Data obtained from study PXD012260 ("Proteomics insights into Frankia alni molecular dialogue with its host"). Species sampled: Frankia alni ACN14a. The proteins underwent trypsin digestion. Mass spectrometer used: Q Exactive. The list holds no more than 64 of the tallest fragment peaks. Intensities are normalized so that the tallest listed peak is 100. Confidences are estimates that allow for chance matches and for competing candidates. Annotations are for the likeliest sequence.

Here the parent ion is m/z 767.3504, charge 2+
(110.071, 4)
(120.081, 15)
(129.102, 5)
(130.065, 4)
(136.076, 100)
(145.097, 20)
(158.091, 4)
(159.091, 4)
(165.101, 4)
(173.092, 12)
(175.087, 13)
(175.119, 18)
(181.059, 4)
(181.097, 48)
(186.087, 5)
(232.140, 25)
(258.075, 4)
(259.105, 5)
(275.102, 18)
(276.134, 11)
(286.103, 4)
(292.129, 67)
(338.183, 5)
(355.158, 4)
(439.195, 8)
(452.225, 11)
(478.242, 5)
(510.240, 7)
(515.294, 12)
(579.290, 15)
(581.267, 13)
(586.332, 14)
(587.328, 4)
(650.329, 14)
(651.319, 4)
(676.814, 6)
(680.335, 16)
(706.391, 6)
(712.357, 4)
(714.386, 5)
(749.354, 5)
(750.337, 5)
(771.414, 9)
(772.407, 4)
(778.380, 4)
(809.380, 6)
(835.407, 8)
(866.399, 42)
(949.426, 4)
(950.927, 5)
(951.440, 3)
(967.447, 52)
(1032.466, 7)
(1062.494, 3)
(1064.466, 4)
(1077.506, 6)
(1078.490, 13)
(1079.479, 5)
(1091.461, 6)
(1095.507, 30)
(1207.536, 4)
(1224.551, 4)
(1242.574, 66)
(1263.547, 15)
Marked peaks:
120.08 → imm(F)
136.08 → imm(Y)
158.09 → y1-NH3
175.12 → y1
275.10 → b2-NH3
276.13 → int. QF
292.13 → b2
338.18 → y2
439.20 → b3
452.23 → y3
581.27 → y4
676.81 → y11-H2O^2
680.34 → y5
809.38 → y6
866.40 → y7
967.45 → y8
1064.47 → b9-H2O
1095.51 → y9
1242.57 → y10
Candidates, best first: {"YQFQTGEVENYR": "99%"}
Mods: none
Chemical formula: C68H96N18O23
Calculated mass: 1532.6896 Da
Error: -2.2 ppm
Intensity explained: 58%
Bond coverage: 10 of 11
Organism: Frankia alni